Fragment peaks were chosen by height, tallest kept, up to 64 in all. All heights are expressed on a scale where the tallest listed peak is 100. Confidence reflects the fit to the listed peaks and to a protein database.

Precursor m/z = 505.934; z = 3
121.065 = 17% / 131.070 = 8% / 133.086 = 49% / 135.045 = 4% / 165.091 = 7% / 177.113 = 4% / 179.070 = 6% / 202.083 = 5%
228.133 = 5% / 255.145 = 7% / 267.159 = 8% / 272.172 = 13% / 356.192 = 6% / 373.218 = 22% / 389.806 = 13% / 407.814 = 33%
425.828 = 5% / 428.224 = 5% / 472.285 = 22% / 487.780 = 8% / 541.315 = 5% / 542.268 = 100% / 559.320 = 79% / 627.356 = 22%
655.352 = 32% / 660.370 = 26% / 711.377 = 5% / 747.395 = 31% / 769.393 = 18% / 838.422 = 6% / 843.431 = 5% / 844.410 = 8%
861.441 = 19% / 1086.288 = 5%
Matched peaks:
y2	272.172
y3	373.218
y4	472.285
y5	559.320
y6	660.370
y7	747.395
y8	861.441
b4	428.224
b5	542.268
b6	655.352
b7	769.393
y2-NH3	255.145
y3-NH3	356.192
y4-NH3²⁺	228.133
y5-H2O	541.315
y8-H2O	843.431
y8-NH3	844.410
b8-H2O	838.422
a6	627.356
int(SN)	202.083
Proposed peptide: RSPSNLNSTSVTPR
Match confidence: 99%
Chemical formula: C61H106N22O23; Intensity explained: 72%; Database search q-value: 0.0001; Protein: Tricalbin-3 (TCB3, Q03640); Position in protein: 1339-1352; Protein's organism: Saccharomyces cerevisiae; Neutral mass: 1514.780 Da; Residues whose order the peaks leave open: R1-S4, P13-R14

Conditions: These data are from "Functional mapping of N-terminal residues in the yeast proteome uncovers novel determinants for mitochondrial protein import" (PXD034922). Organism of origin: Saccharomyces cerevisiae. Protease used: trypsin. The peptide ions were fragmented by HCD; the mass spectrometer was Q Exactive.